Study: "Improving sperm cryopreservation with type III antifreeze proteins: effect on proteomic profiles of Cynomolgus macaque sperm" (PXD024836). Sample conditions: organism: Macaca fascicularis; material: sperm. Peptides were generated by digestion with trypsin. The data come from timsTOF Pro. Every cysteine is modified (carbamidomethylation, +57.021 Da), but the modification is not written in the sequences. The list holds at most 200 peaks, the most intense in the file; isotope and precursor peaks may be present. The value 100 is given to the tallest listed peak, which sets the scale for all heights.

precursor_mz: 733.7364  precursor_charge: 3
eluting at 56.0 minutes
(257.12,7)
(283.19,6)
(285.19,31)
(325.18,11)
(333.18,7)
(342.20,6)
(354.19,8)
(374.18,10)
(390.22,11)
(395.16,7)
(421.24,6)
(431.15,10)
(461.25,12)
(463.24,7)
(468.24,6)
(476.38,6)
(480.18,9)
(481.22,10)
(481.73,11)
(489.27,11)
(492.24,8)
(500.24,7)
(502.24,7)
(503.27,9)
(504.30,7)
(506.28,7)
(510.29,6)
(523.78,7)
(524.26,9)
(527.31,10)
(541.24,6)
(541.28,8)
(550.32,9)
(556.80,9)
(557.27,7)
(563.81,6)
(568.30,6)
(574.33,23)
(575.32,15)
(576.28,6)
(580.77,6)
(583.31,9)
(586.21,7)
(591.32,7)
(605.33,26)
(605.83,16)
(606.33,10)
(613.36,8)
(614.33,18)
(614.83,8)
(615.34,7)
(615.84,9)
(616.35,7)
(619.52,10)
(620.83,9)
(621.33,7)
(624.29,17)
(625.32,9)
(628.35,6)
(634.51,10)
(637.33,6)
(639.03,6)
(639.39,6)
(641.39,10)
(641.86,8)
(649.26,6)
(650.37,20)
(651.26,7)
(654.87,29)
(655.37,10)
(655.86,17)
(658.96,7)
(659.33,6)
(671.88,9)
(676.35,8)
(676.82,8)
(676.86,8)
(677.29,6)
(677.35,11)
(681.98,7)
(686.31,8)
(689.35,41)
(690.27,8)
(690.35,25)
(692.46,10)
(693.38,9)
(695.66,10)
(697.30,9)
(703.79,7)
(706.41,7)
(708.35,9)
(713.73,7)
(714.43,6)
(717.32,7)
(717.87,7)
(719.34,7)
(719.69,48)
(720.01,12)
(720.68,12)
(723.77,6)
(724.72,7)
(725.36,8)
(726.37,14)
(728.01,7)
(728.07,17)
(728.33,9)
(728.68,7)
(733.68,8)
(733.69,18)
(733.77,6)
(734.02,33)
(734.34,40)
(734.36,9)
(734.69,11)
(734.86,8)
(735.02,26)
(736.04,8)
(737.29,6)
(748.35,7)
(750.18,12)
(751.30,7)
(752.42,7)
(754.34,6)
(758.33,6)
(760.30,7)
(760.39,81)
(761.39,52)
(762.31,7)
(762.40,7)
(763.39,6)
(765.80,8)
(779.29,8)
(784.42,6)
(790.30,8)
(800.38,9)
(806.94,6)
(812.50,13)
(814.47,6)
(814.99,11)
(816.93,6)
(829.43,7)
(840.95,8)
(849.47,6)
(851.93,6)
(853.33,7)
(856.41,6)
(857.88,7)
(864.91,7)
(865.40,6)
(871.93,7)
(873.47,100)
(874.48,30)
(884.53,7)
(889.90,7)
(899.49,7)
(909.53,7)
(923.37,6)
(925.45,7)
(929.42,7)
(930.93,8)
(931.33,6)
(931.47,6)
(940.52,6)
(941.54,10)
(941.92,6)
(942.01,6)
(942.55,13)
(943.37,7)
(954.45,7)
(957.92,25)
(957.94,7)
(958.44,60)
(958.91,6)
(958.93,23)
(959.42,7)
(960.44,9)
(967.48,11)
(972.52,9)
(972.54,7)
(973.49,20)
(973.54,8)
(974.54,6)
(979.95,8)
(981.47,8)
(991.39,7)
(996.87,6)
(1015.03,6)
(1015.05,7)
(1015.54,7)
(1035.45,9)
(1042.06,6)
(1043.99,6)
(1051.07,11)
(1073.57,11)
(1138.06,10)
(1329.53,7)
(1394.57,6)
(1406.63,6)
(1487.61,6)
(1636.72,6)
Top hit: VAFGKPLVEQGTVLADIAQSR
ID confidence: secure
Molecular formula: C98H163N27O30 | Monoisotopic mass: 2198.2059 Da | Intensity explained: 29% | Cleavages seen: 11 of 20 | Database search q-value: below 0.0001 | Observed mass: 2198.187 Da | Stretches of unproven order: V1-A2, F3-V8, Q10-G11, Q19-R21
Fragment annotation:
m/z 342.20: LVE internal
m/z 390.22: y3
m/z 461.25: y4
m/z 556.80: y11-H2O++
m/z 563.81: b11++
m/z 574.33: y5
m/z 605.33: b12-H2O++
m/z 605.83: b12-H2O++ isotope
m/z 614.33: b12++
m/z 614.83: b12++ isotope
m/z 615.34: b12++ 2nd isotope
m/z 615.84: b12++ 3rd isotope
m/z 620.83: y12-H2O++
m/z 621.33: y12-H2O++ isotope
m/z 654.87: b13-H2O++
m/z 655.37: b13-H2O++ isotope
m/z 689.35: y6
m/z 690.35: y6 isotope
m/z 728.07: parent-NH3+++
m/z 760.39: y7
m/z 761.39: y7 isotope
m/z 812.50: b8
m/z 873.47: y8
m/z 874.48: y8 isotope
m/z 941.54: b9
m/z 972.54: y9
m/z 973.54: y9 isotope
m/z 974.54: y9 2nd isotope
m/z 1015.05: y19++
m/z 1015.54: y19++ isotope
m/z 1042.06: y20-NH3++
m/z 1073.57: y10